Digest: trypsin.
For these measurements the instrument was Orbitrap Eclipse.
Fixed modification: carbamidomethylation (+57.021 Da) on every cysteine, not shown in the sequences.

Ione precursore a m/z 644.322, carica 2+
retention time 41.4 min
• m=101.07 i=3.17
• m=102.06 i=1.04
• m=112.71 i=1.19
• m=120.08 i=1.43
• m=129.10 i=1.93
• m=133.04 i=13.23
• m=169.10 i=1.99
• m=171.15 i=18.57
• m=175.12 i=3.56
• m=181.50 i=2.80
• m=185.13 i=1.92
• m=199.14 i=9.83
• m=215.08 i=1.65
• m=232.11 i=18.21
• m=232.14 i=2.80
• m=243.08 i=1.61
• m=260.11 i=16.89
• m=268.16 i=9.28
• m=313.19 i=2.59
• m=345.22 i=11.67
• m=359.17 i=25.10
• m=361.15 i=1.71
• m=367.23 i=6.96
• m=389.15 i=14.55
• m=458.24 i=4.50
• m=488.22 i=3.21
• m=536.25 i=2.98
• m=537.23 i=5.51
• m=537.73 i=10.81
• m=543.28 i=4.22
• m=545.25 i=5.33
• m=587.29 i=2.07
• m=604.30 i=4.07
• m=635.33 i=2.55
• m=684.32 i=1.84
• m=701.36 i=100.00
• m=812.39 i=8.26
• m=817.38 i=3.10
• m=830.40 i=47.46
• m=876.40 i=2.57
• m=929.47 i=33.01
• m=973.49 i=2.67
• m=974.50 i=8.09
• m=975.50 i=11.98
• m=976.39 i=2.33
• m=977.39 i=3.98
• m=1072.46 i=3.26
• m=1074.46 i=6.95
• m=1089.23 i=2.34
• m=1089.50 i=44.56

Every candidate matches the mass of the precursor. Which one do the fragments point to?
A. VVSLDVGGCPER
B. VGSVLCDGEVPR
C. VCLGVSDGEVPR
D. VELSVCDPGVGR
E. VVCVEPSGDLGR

E.

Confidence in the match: firm, 99%
Peak identities: 701.36: y7; 830.40: y8; 1089.50: y10; 929.47: y9; 359.17: b3; 171.15: a2; 232.11: internal-VC-CO; 260.11: internal-VC; 389.15: internal-CVE; 133.04: imm C(cam); 345.22: y3; 199.14: b2; 812.39: y8-H2O; 545.25: y10^2; 458.24: b4; 604.30: y6; 175.12: y1; 1072.46: y10-NH3; 536.25: y10-H2O^2; 232.14: y2; 587.29: b5; 102.06: imm E